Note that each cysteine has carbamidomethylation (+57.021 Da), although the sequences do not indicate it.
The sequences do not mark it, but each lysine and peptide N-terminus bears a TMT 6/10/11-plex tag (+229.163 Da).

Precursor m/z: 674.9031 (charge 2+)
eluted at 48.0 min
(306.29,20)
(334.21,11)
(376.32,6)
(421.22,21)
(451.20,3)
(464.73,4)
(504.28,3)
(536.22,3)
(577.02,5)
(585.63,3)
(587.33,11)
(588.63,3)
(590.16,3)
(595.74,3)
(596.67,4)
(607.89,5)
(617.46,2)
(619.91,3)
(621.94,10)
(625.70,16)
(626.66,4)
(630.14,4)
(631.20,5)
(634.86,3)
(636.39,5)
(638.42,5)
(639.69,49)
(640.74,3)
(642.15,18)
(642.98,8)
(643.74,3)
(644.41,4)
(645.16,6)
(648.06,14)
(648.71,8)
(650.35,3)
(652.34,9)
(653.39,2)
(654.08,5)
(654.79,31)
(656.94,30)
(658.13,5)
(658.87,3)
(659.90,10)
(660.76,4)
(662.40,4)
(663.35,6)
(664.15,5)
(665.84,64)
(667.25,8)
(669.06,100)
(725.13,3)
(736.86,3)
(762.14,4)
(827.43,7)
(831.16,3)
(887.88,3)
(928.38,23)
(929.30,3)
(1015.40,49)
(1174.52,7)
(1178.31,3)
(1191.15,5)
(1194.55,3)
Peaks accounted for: prec-H2O^2 665.84, b4 928.38, y3 421.22, y5-NH3 648.06, b1 587.33, b2-NH3 667.25, b6 1174.52, y6 762.14, y4 536.22, b4 13C 929.30
Plausible peptides: {"KPEDFVR": 0.85}
Modified residues: only the fixed ones; Formula: C56[13C]8H103N13[15N]2O16; Calculated monoisotopic mass: 1347.7916 Da; Explained intensity: 23%; Bond coverage: 4 of 6; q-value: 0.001; Protein match: Neurobeachin (Nbea, Q9EPN1)

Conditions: In terms of species, the sample is from Mus musculus. The digesting enzyme was trypsin. Tandem mass spectra were obtained by CID. The fragment scans are low resolution (about ±0.5 m/z).